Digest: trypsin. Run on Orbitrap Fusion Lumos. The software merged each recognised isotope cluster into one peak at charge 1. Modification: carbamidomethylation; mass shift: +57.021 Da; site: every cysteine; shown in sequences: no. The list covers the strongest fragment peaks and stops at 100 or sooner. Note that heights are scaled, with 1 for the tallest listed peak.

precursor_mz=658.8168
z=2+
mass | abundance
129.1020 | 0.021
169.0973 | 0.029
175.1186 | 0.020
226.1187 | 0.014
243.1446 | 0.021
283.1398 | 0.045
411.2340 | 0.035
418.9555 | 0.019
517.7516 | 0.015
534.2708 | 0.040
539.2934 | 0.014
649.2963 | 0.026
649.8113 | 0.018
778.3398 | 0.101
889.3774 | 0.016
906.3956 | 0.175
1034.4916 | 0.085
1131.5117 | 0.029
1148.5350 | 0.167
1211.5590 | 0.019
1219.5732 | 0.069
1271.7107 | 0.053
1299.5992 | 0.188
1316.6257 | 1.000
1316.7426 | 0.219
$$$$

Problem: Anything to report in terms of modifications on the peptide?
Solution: No, there is none to report.

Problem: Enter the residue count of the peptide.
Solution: Number of residues: 11.

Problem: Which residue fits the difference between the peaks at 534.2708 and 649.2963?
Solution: For a gap of 115.0255, the match is aspartate (D), with residue mass 115.0269.

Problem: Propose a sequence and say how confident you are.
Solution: PANKQEDEVMR, 99%

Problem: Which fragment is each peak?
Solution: 175.1186 -> y1+ | 534.2708 -> y4+ | 649.2963 -> y5+ | 778.3398 -> y6+ | 906.3956 -> y7+ | 1034.4916 -> y8+ | 517.7516 -> y8++ | 1148.5350 -> y9+ | 1219.5732 -> y10+ | 169.0973 -> b2+ | 283.1398 -> b3+ | 411.2340 -> b4+ | 539.2934 -> b5+ | 889.3774 -> y7-NH3+ | 1131.5117 -> y9-NH3+ | 649.8113 -> p-H2O++ | 1316.6257 -> p+

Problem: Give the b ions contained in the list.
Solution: b2, b3, b4 and b5.

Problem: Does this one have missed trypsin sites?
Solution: Missed cleavage count: 1; located after K4.

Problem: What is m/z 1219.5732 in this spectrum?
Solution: m/z 1219.5732 is identified as y10+, representing the last 10 residues (ANKQEDEVMR), charge 1+.